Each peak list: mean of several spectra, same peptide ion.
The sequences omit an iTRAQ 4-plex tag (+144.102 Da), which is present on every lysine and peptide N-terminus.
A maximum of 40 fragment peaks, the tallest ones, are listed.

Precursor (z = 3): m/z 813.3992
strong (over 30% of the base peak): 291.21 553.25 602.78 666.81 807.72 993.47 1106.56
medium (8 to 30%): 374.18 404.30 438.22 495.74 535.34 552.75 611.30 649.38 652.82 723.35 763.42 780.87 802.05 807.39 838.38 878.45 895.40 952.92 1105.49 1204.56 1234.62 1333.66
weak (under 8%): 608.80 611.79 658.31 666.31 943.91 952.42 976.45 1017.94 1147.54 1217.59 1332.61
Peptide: NDKNDDDVQLDDNNMLK
ID confidence: high
Formula: C91[13C]9H164N27[15N]3O38S
Bond coverage: 13 of 16
Stretches of unproven order: N1-D2, K3-D5
Peaks accounted for:
* 291.21 = y1
* 374.18 = b2
* 404.30 = y2
* 438.22 = b5^2
* 495.74 = b6^2
* 535.34 = y3
* 553.25 = b7^2
* 602.78 = b8^2
* 608.80 = y9-H2O^2
* 649.38 = y4
* 658.31 = b9-NH3^2
* 666.81 = b9^2
* 723.35 = b10^2
* 763.42 = y5
* 780.87 = b11^2
* 807.39 = precursor-H2O^3
* 807.72 = precursor-NH3^3
* 838.38 = b12^2
* 878.45 = y6
* 895.40 = b13^2
* 943.91 = b14-NH3^2
* 952.42 = b14^2
* 952.92 = b14^2 13C
* 976.45 = y7-NH3
* 993.47 = y7
* 1017.94 = b15^2
* 1105.49 = b7
* 1106.56 = y8
* 1204.56 = b8
* 1217.59 = y9-NH3
* 1234.62 = y9
* 1332.61 = b9

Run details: Sampled organism(s): Plasmodium falciparum. For these spectra the fragmentation method was HCD.